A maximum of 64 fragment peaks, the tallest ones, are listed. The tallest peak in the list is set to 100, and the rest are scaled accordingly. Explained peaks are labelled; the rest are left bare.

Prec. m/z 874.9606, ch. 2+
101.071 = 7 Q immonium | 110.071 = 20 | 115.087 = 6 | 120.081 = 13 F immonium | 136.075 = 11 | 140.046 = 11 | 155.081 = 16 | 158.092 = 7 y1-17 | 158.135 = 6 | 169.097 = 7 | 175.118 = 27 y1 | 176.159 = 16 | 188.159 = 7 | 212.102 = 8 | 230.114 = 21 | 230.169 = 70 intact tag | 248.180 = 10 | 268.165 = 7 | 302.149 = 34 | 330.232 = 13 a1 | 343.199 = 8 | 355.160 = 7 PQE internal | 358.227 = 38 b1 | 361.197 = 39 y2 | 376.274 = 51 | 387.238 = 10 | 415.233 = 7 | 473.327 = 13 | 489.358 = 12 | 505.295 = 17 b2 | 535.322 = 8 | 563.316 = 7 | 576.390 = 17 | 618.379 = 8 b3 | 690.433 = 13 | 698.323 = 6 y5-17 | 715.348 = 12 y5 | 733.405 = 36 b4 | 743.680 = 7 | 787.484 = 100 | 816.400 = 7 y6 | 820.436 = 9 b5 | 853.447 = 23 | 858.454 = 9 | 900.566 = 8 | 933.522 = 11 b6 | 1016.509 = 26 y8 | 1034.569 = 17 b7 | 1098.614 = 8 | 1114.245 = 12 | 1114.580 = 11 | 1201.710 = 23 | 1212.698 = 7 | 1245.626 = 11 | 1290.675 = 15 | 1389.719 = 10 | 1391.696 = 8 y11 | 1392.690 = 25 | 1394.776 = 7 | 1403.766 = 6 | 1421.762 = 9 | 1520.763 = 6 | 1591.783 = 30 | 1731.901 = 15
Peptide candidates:
1. (tmt)-QFLDSLTPQEWR | almost certain
Molecular formula: C77[13C]4H122N19[15N]O23
Precursor mass error: -1.7 ppm
Matched intensity: 36%
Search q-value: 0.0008
Protein: DUF4200 domain-containing protein (NEMVEDRAFT_v1g182914, A7RX27)
Location: 265-276
Species: Nematostella vectensis
Observed mass: 1747.907 Da
Residues whose order the peaks leave open: P8-E10

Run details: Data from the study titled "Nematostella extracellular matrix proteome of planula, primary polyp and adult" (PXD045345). Derived from Nematostella vectensis. Conditions of this sample: material: decellularized mesoglea (extracellular matrix). Digestion protease: trypsin. Instrument for these spectra: Q Exactive.